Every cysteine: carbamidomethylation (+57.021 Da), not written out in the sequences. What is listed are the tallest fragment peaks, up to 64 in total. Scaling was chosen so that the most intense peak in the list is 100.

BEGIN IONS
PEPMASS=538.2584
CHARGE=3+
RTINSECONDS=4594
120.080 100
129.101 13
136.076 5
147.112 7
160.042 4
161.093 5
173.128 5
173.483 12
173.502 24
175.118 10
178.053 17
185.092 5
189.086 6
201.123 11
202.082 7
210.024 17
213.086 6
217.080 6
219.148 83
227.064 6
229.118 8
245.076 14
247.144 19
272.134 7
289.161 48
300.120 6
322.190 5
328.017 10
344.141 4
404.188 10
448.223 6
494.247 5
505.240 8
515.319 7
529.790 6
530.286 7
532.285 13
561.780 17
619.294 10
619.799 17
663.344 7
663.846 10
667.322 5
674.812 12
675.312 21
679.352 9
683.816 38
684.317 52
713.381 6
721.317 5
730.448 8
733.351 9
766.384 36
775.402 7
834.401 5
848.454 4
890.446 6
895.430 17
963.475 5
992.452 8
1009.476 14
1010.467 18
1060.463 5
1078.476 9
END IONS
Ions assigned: 120.080 immonium F, 175.118 y1, 189.086 internal-ES-28, 201.123 internal-VE-28, 217.080 internal-ES, 219.148 a2, 227.064 internal-ED-18, 229.118 internal-VE, 245.076 internal-ED, 247.144 b2, 272.134 y2-17, 289.161 y2, 404.188 y3, 448.223 y7^2, 505.240 y8^2, 532.285 y4, 561.780 y9^2, 619.294 y10^2, 674.812 y11-18^2, 679.352 y5, 683.816 y11^2, 684.317 y11^2 iso1, 733.351 y12^2, 766.384 y6, 895.430 y7, 992.452 y8-17, 1009.476 y8
Proposed peptide: FVEDLNESFKDNR
Estimated probability: 0.99
PTMs: none | Chemical formula: C70H105N19O25 | Share of listed intensity explained: 64% | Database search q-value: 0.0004 | Protein match: Protein disulfide-isomerase TMX3 (Tmx3, Q8BXZ1) | Organism: Mus musculus | Measured neutral mass: 1611.753 Da | Peptide ends: one end was not made by the enzyme

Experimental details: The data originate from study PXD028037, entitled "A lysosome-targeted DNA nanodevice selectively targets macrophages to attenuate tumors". The origin of the sample is Mus musculus. Enzyme: trypsin. Instrument: Orbitrap Fusion Lumos; fragmentation: HCD.